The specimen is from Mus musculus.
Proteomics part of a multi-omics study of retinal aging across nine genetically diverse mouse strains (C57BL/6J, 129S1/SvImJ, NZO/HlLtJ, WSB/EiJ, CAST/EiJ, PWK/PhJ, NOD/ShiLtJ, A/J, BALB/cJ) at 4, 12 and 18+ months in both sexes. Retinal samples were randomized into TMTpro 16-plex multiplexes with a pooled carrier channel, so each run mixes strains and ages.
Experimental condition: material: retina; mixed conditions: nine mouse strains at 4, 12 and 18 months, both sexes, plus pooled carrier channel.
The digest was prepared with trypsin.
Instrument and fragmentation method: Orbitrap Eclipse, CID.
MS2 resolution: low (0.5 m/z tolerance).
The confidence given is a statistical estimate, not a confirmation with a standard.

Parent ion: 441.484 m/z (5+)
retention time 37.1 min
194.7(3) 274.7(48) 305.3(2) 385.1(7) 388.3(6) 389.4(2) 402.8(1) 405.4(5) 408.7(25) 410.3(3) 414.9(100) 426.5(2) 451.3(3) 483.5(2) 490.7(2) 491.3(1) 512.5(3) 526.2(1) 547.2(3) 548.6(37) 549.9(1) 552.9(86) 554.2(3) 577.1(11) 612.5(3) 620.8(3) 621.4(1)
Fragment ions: y1 +K[+304.2071] 451.3; y2 +P 548.6; y2^2 274.7; b5^2 512.5; b6^2 +E 577.1; b7^2 +A 612.5; b8^3 +K[+304.2071] 552.9
Sequence: [+304.2071]-K[+304.2071]AASGEAK[+304.2071]PK[+304.2071] 98%
Elemental formula: C74[13C]28H175N17[15N]8O26
Explained intensity: 52%
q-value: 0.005
Measured neutral mass: 2202.384 Da
Stretches of unproven order: K1-G5